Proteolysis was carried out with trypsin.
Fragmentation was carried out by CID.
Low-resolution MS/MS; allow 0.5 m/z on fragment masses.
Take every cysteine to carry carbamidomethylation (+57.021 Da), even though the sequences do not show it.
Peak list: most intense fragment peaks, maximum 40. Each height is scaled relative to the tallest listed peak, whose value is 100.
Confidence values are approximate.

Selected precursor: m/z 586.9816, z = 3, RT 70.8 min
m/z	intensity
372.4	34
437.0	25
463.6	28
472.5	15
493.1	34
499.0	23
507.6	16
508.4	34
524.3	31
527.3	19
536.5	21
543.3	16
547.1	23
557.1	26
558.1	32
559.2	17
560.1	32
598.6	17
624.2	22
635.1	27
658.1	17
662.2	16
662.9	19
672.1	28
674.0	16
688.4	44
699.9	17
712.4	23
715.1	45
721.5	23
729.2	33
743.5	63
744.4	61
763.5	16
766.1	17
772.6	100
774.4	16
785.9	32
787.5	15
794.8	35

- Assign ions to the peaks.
  472.5 is b8^2, 536.5 is b9^2, 688.4 is y6, 743.5 is b13^2

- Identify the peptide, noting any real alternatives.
  VDKWWGNGKELATVR
Confidence: fairly high

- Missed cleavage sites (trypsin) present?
  n = 2; after K3 and K9.

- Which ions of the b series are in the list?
  b8, b9 and b13.

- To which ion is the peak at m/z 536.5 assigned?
  Peak m/z 536.5 -> b9^2: the first 9 residues (VDKWWGNGK), charge 2+.

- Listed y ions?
  y6.